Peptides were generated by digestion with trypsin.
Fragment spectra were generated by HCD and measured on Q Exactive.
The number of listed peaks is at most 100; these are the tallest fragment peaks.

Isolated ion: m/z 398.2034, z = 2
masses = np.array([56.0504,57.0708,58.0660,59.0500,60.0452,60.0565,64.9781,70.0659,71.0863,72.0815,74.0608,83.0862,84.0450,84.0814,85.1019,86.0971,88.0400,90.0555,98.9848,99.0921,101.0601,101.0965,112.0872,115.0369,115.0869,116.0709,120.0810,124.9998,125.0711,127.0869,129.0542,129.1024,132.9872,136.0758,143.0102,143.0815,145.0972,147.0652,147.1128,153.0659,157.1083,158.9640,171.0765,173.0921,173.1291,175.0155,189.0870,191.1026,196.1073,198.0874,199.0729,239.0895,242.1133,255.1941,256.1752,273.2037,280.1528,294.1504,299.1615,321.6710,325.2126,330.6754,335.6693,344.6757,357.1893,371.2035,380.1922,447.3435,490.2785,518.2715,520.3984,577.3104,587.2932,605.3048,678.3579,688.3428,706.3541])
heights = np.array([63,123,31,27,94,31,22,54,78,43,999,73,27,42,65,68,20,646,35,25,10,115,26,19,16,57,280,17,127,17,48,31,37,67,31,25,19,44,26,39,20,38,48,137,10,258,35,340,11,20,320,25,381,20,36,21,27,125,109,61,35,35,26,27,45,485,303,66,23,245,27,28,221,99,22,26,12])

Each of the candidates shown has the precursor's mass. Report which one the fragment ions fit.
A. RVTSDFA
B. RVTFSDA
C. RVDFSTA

Result: C, RVDFSTA.

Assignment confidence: 95%
Fragment assignments: 60.0452 [imm. S]; 72.0815 [imm. V]; 74.0608 [imm. T]; 88.0400 [imm. D]; 90.0555 [y1]; 112.0872 [imm. R-NH3]; 120.0810 [imm. F]; 173.0921 [y2-H2O]; 191.1026 [y2]; 256.1752 [b2]; 294.1504 [b5-H2O++]; 344.6757 [b6-H2O++]; 371.2035 [b3]; 490.2785 [a4]; 518.2715 [b4]; 577.3104 [a5]; 587.2932 [b5-H2O]; 605.3048 [b5]; 678.3579 [a6]; 688.3428 [b6-H2O]; 706.3541 [b6]